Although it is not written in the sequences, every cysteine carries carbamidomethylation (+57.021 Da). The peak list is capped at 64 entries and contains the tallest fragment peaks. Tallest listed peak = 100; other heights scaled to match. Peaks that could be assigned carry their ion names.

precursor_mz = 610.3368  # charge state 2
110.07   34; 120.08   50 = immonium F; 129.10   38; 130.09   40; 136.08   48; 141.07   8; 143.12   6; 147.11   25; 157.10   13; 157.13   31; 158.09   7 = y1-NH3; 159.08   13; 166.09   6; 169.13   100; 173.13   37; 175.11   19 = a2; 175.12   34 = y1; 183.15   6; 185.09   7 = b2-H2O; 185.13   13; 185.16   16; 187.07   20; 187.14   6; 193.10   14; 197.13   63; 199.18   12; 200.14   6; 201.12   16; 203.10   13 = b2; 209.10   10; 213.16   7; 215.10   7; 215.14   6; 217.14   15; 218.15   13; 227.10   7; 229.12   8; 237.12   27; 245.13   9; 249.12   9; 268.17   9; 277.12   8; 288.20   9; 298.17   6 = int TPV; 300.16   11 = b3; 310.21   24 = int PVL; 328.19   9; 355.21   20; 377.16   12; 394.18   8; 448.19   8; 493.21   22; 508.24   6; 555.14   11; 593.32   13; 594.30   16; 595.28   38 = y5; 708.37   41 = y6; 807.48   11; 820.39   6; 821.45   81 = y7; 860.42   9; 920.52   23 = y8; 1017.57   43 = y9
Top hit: TTPVLLSFGER (0.99)
Modifications: none; Backbone bonds with an ion: 6 of 10; Neutral mass: 1218.659 Da; Cleavage: one end was not made by the enzyme; Order taken from the database: S7-E10

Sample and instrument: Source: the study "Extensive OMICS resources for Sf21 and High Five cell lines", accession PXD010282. Species in the dataset: Spodoptera frugiperda and Trichoplusia ni. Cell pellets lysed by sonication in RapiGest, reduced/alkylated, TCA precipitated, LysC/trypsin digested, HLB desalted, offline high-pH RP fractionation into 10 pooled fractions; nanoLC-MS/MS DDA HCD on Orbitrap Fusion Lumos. Conditions of this sample: strain: Sf21; material: cells; extract: tryptic peptides, high pH reversed-phase prefractionated; method: MaxQuant Andromeda peak list, HCD FTMS. Enzyme: trypsin. Where isotope peaks gave a fragment's charge, it was converted to its singly charged m/z.